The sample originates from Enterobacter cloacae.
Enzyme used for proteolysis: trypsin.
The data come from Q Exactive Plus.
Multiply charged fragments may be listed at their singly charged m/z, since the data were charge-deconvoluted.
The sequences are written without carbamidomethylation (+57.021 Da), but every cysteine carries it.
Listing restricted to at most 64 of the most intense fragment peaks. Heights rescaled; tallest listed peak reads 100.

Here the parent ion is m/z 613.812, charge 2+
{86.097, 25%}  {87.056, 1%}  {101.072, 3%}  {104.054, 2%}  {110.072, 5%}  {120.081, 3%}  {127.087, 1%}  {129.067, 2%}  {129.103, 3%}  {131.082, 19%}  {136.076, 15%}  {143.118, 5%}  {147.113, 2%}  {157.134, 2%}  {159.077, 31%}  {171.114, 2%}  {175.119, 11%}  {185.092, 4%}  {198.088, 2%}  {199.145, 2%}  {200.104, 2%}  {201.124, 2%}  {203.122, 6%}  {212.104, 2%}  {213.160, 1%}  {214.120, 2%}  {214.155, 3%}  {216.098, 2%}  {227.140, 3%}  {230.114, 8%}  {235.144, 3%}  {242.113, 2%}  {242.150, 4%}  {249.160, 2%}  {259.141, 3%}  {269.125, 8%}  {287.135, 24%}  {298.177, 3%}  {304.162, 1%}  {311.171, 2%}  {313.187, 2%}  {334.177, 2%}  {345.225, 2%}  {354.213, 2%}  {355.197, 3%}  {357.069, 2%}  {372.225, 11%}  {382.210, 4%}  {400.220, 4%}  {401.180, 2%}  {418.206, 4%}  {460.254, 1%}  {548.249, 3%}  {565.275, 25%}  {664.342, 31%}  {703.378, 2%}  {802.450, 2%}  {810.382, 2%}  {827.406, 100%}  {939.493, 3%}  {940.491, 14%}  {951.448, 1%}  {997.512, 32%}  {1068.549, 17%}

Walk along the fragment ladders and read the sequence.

For the precursor at m/z 613.812 in charge state 2+, the neutral mass is 1225.609 Da.

y-ion ladder, read starting at the C-terminus, from H2O plus a proton (19.018):
y1 175.119: +156.101 = R
y2 304.162: +129.043 = E
y3 418.206: +114.044 = N
y4 565.275: +147.069 = F
y5 664.342: +99.067 = V
y6 827.406: +163.064 = Y
y7 940.491: +113.085 = L/I
y8 997.512: +57.021 = G
y9 1068.549: +71.037 = A
Difference between MH+ and the last y ion: 158.07 = a gap that may be A + S, or G + T (this step gives no order)

Take a proton (1.007) as the start and read the b series from the N-terminus:
b2 159.077: +158.070 = a gap that may be A + S, or G + T (this step gives no order)
b3 230.114: +71.037 = A
b4 287.135: +57.021 = G
b5 400.220: +113.085 = L/I

The steps fix <gap 158.070>AGLYVFNER, where a mass stands for residues that they leave open. Read L as L or I.

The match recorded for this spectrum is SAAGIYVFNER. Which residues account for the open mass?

- SA: calculated 158.069, observed 158.070
Its calculated mass is 1225.609 Da, and the precursor gives 1225.609.

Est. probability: 99%
Explained peaks: 86.097: imm L/I | 87.056: imm N | 101.072: int. AG-CO | 120.081: imm F | 129.067: int. AG | 131.082: a2 | 136.076: imm Y | 143.118: int. GI-CO | 159.077: b2 | 171.114: int. GI | 175.119: y1 | 200.104: int. AAG | 212.104: b3-H2O | 230.114: b3 | 242.150: int. AGI | 259.141: a4 | 269.125: b4-H2O | 287.135: b4 | 304.162: y2 | 313.187: int. AAGI | 334.177: int. GIY | 372.225: a5 | 382.210: b5-H2O | 400.220: b5 | 401.180: y3-NH3 | 418.206: y3 | 548.249: y4-NH3 | 565.275: y4 | 664.342: y5 | 810.382: y6-NH3 | 827.406: y6 | 940.491: y7 | 997.512: y8 | 1068.549: y9